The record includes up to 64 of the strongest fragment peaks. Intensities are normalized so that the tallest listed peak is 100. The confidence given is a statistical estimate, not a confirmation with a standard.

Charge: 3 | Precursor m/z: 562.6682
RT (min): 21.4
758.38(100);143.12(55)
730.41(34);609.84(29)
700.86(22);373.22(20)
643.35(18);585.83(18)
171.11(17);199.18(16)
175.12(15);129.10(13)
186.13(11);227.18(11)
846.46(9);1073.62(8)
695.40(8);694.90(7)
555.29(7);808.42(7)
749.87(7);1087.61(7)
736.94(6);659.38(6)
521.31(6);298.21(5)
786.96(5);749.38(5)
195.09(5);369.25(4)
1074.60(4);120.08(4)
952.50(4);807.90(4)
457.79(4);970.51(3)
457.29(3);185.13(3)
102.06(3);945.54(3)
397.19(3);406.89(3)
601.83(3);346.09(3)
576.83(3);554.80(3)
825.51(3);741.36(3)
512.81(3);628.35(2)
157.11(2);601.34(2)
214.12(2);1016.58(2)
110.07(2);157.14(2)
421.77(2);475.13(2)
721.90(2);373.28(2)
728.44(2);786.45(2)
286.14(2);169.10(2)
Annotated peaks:
  730.41 y14++
  609.84 y11++
  373.22 y3
  199.18 a2
  175.12 y1
  227.18 b2
  695.40 y13++ isotope
  694.90 y13++
  659.38 y12++
  298.21 b3
  786.96 y15++
  369.25 b4
  157.11 y1-H2O
  110.07 Imm-H
  721.90 y14-NH3++
Putative IDs:
  LLAAVPGVHALRDPTR [fairly confident]
Bond coverage: 7 of 15
Protein: Hydrogenase expression/formation protein HypE (hypE, A0A4P6HN90)

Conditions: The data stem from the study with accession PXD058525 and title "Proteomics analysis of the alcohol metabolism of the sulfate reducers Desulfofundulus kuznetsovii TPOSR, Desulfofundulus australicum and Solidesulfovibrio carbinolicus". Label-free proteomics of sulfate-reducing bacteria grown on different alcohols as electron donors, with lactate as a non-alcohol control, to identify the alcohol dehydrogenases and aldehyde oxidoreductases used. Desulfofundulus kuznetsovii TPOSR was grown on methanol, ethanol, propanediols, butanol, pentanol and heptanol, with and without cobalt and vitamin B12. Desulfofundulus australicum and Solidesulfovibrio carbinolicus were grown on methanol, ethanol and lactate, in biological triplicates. Recorded for this sample: material: cells; genotype: wild type; treatment: electron donor: ethanol; dose: 20 mM; medium: sulfate basal medium with cobalt and vitamin B12; time: mid-exponential phase. Proteins were subjected to digestion with trypsin. Mass spectrometer Orbitrap Exploris 480, fragmentation HCD.